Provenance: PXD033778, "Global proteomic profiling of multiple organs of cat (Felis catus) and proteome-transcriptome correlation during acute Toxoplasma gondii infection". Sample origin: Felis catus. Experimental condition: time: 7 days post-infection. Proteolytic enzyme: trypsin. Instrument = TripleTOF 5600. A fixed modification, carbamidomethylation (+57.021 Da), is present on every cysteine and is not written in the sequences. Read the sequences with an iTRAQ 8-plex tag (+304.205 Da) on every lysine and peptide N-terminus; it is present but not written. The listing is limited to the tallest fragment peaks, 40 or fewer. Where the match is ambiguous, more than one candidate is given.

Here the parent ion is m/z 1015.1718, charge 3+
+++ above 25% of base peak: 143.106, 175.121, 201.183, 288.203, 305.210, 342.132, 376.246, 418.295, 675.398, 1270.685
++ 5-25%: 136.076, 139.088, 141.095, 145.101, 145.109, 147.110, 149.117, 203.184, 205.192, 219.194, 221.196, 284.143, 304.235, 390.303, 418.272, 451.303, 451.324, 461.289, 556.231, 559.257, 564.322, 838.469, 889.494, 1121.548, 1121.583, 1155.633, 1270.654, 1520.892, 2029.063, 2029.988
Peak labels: [(136.076, "Y immonium"), (305.210, "tag ion"), (451.324, "y1"), (675.398, "b4"), (838.469, "b5"), (1155.633, "b8"), (1270.654, "b9")]
Matches: {"GVVDYFGLDPEDVDVMMGTFTK": "possible"}